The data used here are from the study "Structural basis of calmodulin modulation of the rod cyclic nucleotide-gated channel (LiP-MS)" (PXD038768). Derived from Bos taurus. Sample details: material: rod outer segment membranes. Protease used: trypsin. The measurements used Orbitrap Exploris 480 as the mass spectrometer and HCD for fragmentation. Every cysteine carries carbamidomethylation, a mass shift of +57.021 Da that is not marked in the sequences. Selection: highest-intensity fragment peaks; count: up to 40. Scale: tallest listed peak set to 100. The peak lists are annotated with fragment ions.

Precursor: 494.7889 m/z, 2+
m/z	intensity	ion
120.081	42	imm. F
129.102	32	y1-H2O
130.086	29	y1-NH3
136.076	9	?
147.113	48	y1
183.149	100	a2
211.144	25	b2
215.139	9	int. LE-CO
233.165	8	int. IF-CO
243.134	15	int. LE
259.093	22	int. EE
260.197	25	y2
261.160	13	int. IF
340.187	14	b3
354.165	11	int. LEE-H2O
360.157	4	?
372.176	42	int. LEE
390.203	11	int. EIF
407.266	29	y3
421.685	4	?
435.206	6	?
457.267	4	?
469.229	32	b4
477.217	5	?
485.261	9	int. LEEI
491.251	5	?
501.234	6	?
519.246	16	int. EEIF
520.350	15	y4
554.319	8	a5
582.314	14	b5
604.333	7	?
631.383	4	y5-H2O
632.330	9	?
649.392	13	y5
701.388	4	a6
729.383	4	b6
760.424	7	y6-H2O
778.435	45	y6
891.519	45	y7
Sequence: PLEEIFLK [99%]
Modified residues: none | Chemical formula: C48H77N9O13 | Theoretical neutral mass: 987.5641 Da | Neutral mass: 987.563 Da